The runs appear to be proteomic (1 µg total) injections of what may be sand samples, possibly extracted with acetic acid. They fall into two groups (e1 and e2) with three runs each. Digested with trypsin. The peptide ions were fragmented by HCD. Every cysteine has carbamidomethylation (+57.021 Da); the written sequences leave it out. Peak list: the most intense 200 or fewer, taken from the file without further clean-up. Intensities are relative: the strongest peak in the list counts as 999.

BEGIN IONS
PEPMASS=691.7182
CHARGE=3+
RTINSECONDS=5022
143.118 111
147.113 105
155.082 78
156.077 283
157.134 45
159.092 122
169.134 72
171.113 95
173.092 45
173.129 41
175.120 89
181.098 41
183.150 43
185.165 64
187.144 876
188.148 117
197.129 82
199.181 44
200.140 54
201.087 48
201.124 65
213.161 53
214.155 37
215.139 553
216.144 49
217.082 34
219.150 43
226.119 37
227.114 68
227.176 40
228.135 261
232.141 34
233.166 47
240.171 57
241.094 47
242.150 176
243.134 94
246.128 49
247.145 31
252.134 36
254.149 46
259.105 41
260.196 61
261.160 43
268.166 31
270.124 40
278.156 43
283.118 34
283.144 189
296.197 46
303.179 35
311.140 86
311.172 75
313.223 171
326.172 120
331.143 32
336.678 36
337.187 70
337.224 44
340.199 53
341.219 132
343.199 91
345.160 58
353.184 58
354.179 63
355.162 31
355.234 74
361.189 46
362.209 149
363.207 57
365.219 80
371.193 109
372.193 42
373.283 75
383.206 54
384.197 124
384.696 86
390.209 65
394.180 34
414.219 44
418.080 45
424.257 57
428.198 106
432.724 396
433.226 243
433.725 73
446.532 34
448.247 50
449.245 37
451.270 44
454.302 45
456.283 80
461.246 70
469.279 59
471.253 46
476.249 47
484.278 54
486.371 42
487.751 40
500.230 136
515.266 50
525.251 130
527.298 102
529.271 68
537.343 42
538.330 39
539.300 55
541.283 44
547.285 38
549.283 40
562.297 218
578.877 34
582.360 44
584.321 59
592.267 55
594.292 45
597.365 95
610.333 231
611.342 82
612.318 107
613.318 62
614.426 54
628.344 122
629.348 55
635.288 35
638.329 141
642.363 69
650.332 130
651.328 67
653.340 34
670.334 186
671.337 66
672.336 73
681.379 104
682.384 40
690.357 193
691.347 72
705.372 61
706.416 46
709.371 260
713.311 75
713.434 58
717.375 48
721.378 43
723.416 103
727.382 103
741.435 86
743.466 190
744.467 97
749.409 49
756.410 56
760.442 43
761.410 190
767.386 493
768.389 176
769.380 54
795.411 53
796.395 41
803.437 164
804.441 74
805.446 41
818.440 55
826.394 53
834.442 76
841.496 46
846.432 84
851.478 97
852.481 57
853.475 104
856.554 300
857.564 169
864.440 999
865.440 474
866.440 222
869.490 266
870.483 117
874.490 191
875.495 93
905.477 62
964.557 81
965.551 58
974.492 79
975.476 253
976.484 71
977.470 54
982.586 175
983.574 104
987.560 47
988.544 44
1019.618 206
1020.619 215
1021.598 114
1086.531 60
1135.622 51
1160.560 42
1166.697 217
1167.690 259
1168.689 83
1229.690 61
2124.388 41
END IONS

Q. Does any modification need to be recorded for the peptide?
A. Nope.

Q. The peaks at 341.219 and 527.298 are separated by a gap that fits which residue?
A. A difference of 186.079 is observed; it matches tryptophan (W), residue mass 186.079.

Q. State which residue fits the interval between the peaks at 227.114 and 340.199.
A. The residue mass of leucine or isoleucine (L/I) is 113.084, which matches the gap of 113.085.

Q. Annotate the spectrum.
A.
156.077  y1 +H
227.114  y2 +A
340.199  y3 +L
500.230  y4 +C
670.334  y6 +GL
767.386  y7 +P
384.197  y7++
864.440  y8 +P
432.724  y8++
171.113  b2 +LG
228.135  b3 +G
341.219  b4 +I
527.298  b5 +W
628.344  b6 +T
741.435  b7 +L
869.490  b8 +Q
975.476  y9-NH3
610.333  b6-H2O
723.416  b7-H2O
851.478  b8-H2O
964.557  b9-H2O
143.118  a2
200.140  a3
313.223  a4
713.434  a7
841.496  a8
252.134  int(PPG)
268.166  int(PGL)
331.143  int(GLC)
343.199  int(TLQ)
345.160  int(CLA)
355.234  int(LQL)
365.219  int(PPGL)
428.198  int(PGLC)
454.302  int(LQLV)
456.283  int(TLQL)
469.279  int(QLVQ)
525.251  int(PPGLC)
541.283  int(PGLCL)
612.318  int(PGLCLA)
638.329  int(PPGLCL)
159.092  W immonium
384.696  y7++ isotope
433.226  y8++ isotope
433.725  y8++ 2nd isotope
611.342  b6-H2O isotope
613.318  int(PGLCLA) isotope
629.348  b6 isotope
671.337  y6 isotope
768.389  y7 isotope
852.481  b8-H2O isotope
865.440  y8 isotope
866.440  y8 2nd isotope
976.484  y9-NH3 isotope

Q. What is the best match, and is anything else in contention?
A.
1. LGGIWTLQLVQPPGLCLAH (0.99)

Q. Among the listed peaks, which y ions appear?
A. y1, y2, y3, y4, y6, y7 and y8.

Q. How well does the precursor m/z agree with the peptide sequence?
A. theoretical_mz=691.7153; error=+4.2 ppm.